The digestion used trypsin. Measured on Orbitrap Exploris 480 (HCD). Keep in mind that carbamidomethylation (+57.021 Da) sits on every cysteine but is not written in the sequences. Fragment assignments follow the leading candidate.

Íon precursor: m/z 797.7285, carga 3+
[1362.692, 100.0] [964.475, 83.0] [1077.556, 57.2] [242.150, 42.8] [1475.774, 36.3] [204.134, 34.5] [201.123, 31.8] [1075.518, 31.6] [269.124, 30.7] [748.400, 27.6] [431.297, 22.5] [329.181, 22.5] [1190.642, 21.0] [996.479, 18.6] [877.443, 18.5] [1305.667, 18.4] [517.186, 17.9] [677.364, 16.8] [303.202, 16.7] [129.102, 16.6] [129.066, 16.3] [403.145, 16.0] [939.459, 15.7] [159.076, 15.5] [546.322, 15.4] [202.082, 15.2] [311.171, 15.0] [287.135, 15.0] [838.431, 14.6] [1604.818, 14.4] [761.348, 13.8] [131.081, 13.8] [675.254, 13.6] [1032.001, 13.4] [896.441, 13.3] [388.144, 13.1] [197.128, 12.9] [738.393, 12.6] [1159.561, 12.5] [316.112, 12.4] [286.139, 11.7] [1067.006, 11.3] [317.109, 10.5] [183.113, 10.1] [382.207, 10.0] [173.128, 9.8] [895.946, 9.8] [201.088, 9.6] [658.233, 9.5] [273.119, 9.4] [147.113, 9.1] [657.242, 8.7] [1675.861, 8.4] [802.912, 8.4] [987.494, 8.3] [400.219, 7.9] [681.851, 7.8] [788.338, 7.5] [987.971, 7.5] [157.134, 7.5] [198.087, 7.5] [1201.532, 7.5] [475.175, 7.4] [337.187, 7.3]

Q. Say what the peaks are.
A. y1 147.113, y2 204.134, y3 303.202, y4 431.297, y5 546.322, y6 677.364, y7 748.400, y8 877.443, y9 964.475, y10 1077.556, y11 1190.642, y12 1305.667, y13 1362.692, y13^2+ 681.851, y14 1475.774, y14^2+ 738.393, y15 1604.818, y15^2+ 802.912, y16 1675.861, y16^2+ 838.431, y17^2+ 895.946, y18^2+ 939.459, y19^2+ 996.479, y20^2+ 1032.001, y21^2+ 1075.518, b2 129.066, b3 242.150, b4 329.181, b5 400.219, b13 1201.532, y1-18 129.102, y19-17^2+ 987.971, y21-17^2+ 1067.006, b4-18 311.171, b5-18 382.207, internal SA-28 131.081, internal SA 159.076, internal IS-28 173.128, internal IS-18 183.113, internal AE 201.088, internal IS 201.123, internal NS 202.082, internal SAN 273.119, internal IGD 286.139, internal DAE 316.112, internal NSD 317.109, internal ANSD 388.144, internal SDAE 403.145, y17^2+ M+1 896.441

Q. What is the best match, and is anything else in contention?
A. GAISANSDAEIGDIISEAMDKVGK, 99%

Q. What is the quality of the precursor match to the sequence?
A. The calculated value is m/z 797.7284, and the resulting error is +0.1 ppm.

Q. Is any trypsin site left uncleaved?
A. It contains 1, located after K21.